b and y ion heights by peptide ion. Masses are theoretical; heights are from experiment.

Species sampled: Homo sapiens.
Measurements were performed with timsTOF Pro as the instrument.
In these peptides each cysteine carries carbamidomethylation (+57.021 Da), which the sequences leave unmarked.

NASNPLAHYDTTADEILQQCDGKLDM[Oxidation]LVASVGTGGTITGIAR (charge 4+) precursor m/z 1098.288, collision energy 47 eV
(246.156, 20%) y2 | (416.262, 82%) y4 | (473.769, 59%) y10++ | (517.309, 27%) y5 | (542.246, 31%) b10++ | (551.814, 36%) y12++ |
(592.770, 32%) b11++ | (595.330, 43%) y13++ | (630.393, 80%) y6 | (630.849, 47%) y14++ | (643.294, 49%) b12++ | (668.336, 48%) b7 |
(678.813, 33%) b13++ | (680.383, 16%) y15++ | (731.441, 38%) y7 | (736.326, 62%) b14++ | (788.462, 9%) y8 | (800.847, 57%) b15++ |
(805.395, 21%) b8 | (845.484, 77%) y9 | (857.389, 58%) b16++ | (913.931, 35%) b17++ | (946.532, 49%) y10 | (977.961, 31%) b18++ |
(1003.553, 100%) y11 | (1041.990, 39%) b19++ | (1074.570, 53%) y22++ | (1179.519, 8%) b21++ | (1189.654, 34%) y13 | (1218.615, 47%) y24++ |
(1260.691, 49%) y14 | (1282.644, 60%) y25++ | (1339.186, 45%) y26++ | (1386.132, 43%) b25++ | (1459.650, 31%) b26++ | (1471.645, 16%) b14 |
(1516.192, 39%) b27++ | (1565.726, 26%) b28++

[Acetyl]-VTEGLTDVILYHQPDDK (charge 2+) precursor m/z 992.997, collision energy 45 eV
(243.134, 28%) b2 | (262.140, 61%) y2 | (372.177, 49%) b3 | (429.198, 100%) b4 | (474.219, 86%) y4 | (542.282, 76%) b5 |
(602.278, 56%) y5 | (643.330, 70%) b6 | (739.337, 78%) y6 | (758.357, 57%) b7 | (857.425, 55%) b8 | (902.400, 83%) y7 |
(970.509, 17%) b9 | (1015.484, 20%) y8 | (1083.593, 21%) b10 | (1128.568, 78%) y9 | (1227.637, 36%) y10 | (1246.656, 43%) b11 |
(1342.664, 22%) y11 | (1383.715, 28%) b12 | (1443.711, 35%) y12 | (1511.774, 24%) b13

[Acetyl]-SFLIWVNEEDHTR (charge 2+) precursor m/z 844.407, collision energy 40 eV
(277.118, 75%) b2 | (390.202, 21%) b3 | (413.226, 100%) y3 | (503.286, 87%) b4 | (528.253, 34%) y4 | (657.295, 28%) y5 |
(689.366, 78%) b5 | (786.338, 25%) y6 | (788.434, 50%) b6 | (900.381, 68%) y7 | (999.449, 54%) y8 | (1185.528, 67%) y9 |
(1298.612, 23%) y10